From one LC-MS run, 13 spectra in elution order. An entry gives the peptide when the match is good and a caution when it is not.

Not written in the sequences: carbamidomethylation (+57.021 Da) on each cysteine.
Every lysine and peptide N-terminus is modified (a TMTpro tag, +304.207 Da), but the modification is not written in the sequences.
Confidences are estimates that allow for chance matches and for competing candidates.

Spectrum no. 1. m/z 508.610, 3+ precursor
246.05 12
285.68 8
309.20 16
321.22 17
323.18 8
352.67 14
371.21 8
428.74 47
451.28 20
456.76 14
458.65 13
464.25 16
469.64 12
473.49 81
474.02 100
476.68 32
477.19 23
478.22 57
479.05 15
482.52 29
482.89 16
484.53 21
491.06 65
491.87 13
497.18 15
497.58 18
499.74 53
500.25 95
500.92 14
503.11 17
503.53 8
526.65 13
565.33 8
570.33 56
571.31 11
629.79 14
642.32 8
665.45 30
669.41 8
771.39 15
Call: unassigned

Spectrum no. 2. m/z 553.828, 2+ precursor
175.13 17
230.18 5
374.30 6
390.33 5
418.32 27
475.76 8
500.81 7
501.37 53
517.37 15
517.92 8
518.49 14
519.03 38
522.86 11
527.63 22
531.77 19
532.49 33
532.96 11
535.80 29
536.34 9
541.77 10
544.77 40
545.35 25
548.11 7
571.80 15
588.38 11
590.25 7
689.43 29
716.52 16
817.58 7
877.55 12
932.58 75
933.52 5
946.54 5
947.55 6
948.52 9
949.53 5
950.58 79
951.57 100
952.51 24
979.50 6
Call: IVAQTDR (good)
Modifications: only the fixed ones; Elemental formula: C41[13C]7H84N12[15N]2O15; Theoretical neutral mass: 1105.6416 Da; Explained intensity: 31%; Protein match: Polyketide chain length factor (KY5_6668c, A0A291QJK1); Protein positions: 66-72
What each peak is:
- y1, 175.13
- y3-17, 374.30
- a1, 390.33
- b1, 418.32
- b2, 517.37
- p-18^2, 544.77
- b3, 588.38
- y5, 590.25
- y6, 689.43
- b4, 716.52
- b5, 817.58
- b6, 932.58
- b6 M+1, 933.52

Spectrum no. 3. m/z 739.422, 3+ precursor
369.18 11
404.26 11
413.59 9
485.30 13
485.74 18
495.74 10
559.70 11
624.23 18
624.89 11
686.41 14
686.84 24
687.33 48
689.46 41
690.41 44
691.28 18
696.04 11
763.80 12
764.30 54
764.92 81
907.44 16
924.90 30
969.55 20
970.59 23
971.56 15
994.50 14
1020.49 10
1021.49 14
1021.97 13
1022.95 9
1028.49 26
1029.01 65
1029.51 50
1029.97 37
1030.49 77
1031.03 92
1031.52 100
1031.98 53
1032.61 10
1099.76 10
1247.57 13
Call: unknown

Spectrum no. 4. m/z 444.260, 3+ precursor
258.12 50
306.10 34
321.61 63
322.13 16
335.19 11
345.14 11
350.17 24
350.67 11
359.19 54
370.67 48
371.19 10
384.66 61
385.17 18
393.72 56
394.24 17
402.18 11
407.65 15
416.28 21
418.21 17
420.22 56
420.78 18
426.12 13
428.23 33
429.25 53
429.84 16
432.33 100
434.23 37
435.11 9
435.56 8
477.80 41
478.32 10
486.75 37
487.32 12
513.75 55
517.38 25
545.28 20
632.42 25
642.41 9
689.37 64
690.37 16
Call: unidentified

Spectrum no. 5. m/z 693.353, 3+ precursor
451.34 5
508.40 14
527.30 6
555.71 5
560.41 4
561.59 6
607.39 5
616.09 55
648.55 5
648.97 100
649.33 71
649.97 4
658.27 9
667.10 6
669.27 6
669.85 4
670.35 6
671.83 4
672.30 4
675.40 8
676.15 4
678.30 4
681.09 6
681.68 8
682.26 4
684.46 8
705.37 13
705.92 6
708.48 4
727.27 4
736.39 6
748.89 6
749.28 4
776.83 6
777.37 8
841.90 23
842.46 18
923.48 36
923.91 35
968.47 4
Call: unknown

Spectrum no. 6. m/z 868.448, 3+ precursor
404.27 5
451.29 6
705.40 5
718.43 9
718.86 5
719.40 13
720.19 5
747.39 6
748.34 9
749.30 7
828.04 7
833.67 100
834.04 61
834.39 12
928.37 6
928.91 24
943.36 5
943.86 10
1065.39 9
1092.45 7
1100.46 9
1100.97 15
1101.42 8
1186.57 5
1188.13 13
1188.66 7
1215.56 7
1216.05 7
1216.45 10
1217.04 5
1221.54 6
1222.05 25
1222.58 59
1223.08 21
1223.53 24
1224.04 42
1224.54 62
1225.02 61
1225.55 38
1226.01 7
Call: unknown

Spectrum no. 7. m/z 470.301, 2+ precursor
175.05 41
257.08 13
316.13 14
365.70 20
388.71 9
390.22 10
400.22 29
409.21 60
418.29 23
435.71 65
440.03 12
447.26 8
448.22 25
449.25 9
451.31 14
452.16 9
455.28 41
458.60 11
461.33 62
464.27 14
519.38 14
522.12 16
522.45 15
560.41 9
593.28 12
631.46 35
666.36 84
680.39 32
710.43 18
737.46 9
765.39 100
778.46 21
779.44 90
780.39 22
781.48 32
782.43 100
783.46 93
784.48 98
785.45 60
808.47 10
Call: not identified

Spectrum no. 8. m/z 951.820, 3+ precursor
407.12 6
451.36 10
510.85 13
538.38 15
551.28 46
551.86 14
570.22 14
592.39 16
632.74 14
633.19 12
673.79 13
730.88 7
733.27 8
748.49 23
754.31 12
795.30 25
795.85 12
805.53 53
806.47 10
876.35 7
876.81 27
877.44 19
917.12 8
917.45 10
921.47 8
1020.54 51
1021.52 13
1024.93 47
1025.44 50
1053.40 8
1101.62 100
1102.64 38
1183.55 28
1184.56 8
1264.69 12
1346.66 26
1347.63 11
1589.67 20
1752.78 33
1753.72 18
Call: no confident match

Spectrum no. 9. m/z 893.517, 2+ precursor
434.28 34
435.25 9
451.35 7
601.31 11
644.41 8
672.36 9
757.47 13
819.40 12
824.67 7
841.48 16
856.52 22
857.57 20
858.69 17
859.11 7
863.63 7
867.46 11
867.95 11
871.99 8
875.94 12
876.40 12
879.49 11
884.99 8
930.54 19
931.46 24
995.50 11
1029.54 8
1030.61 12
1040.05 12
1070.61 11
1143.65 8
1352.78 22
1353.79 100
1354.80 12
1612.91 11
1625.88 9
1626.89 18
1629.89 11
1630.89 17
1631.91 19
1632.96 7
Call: EPLLVPETLTVDR (fair)
What each peak is:
- b1, 434.28
- b1 M+1, 435.25
- b3, 644.41
- b4, 757.47
- b5, 856.52
- y8, 930.54
- y9, 1029.54
- y12, 1352.78

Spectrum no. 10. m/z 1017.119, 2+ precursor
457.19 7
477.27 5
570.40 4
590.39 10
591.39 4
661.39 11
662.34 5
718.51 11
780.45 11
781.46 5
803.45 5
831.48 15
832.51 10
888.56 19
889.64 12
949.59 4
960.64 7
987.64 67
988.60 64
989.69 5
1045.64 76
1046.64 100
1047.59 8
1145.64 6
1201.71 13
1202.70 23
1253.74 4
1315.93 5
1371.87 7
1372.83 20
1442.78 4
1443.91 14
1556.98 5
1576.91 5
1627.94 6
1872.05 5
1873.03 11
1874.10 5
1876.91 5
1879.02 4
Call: unassigned

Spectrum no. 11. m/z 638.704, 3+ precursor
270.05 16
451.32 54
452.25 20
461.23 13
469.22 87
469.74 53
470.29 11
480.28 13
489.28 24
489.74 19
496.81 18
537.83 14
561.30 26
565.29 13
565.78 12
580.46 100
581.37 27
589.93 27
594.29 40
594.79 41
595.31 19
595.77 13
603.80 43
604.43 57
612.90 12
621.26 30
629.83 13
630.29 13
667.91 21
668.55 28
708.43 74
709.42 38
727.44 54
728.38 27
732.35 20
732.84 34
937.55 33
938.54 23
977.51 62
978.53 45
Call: GVMDSALRESLK (tentative)
What each peak is:
- y1, 451.32
- y1 M+1, 452.25
- b2, 461.23
- b7^2, 489.74
- y7^2, 561.30
- y8^2, 604.43
- y10^2, 727.44
- b11^2, 732.84

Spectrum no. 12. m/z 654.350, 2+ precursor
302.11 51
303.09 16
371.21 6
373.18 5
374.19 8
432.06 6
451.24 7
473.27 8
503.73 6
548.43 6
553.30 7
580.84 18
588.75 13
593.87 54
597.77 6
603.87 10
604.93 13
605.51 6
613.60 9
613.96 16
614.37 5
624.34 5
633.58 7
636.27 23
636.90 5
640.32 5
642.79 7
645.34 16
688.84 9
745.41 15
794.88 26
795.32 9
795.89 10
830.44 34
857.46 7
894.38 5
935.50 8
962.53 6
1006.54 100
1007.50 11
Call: no peptide assigned

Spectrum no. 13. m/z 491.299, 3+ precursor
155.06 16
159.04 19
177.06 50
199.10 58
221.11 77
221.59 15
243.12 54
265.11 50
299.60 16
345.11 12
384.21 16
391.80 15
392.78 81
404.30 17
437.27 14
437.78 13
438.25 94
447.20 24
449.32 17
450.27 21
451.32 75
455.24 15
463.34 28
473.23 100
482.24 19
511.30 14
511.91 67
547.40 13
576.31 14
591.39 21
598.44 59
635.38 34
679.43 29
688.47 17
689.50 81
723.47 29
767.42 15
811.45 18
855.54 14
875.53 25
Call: no peptide assigned

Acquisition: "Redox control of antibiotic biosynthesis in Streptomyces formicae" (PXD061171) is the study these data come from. Material from Streptomyces formicae was analysed. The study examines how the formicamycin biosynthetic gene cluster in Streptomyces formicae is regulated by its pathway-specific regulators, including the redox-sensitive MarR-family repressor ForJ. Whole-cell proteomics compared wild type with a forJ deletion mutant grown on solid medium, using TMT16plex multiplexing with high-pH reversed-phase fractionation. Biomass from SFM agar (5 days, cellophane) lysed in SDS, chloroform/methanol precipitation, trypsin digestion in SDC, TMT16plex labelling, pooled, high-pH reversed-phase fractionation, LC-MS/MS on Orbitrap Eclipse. Proteins were proteolysed with trypsin. Acquired on Orbitrap Eclipse with CID. Low-resolution MS/MS; allow 0.5 m/z on fragment masses.